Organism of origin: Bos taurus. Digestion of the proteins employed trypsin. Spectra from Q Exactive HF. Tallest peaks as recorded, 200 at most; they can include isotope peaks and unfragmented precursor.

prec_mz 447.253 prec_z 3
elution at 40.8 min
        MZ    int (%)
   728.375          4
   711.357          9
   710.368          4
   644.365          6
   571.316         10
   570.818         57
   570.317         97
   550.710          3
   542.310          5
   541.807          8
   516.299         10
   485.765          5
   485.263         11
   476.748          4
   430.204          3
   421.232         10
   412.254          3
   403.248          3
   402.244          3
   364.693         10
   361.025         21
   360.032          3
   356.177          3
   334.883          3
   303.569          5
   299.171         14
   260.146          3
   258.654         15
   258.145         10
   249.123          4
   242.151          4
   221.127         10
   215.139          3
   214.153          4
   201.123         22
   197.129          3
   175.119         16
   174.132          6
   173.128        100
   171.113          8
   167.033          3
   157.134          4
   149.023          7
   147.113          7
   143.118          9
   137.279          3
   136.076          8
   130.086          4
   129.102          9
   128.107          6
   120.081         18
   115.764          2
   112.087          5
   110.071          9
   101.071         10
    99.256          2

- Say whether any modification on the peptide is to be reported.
  The answer is no.

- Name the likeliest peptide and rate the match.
  SLGLQLPDGQRR
How sure: 99%

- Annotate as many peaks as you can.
  y1 = 175.119 | y4 = 516.299 | y4²⁺ = 258.654 | y6 = 728.375 | y6²⁺ = 364.693 | y7²⁺ = 421.232 | y8²⁺ = 485.263 | y9²⁺ = 541.807 | y10²⁺ = 570.317 | b2 = 201.123 | b3 = 258.145 | y6-H2O = 710.368 | y6-NH3 = 711.357 | y6-NH3²⁺ = 356.177 | y8-NH3²⁺ = 476.748 | a2 = 173.128 | internal LG-CO = 143.118 | internal LG = 171.113 | internal LQ-CO = 214.153 | internal LQ = 242.151 | internal GLQ = 299.171 | internal LGLQ = 412.254 | imm Q = 101.071 | imm R-NH3 = 112.087 | a2 iso1 = 174.132 | y8²⁺ iso1 = 485.765 | y9²⁺ iso1 = 542.310 | y10²⁺ iso1 = 570.818 | y10²⁺ iso2 = 571.316

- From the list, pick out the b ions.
  b2 and b3.

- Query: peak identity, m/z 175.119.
  The peak at m/z 175.119 is assigned to y1, which represents the last residue (R), charge 1+.

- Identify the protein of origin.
  Phosphoribosylformylglycinamidine synthase (PFAS, F1N4K1), residues 436 to 447.

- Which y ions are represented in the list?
  y1, y4, y6, y7, y8, y9 and y10.